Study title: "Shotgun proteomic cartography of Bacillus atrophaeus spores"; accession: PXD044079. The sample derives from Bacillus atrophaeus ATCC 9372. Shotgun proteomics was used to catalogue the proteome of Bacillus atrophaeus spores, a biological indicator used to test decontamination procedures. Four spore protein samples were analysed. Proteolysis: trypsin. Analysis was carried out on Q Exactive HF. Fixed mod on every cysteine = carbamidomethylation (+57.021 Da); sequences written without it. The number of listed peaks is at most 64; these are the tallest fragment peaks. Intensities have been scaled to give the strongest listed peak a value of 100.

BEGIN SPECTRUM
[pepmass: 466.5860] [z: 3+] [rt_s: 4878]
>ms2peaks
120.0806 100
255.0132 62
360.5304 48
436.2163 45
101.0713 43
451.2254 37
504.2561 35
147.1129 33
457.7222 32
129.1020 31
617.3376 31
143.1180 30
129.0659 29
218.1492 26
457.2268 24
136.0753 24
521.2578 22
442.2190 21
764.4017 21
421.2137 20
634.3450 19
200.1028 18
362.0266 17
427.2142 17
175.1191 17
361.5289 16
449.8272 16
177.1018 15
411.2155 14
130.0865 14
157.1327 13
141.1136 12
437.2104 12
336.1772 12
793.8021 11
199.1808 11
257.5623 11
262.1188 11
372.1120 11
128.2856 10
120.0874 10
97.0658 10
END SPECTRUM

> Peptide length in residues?
Residue count: 12.

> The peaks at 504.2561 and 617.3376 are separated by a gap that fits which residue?
A difference of 113.0815 is observed; it matches leucine or isoleucine (L/I), residue mass 113.0841.

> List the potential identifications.
RFAELFLTSDAK
ID confidence: 99%

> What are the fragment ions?
immonium F 120.0806; y1-H2O 129.1020; y1-NH3 130.0865; y1 147.1129; y2 218.1492; b4 504.2561; y5 521.2578; b5 617.3376; y6 634.3450; b6 764.4017

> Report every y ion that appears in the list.
y1, y2, y5 and y6.

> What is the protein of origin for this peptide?
Enoyl-CoA hydratase (BATR1942_02825, A0ABN3ZBH4), residues 233 to 244.

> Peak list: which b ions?
b4, b5 and b6.

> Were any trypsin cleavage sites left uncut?
Cleavage did not occur after R1; the total is 1.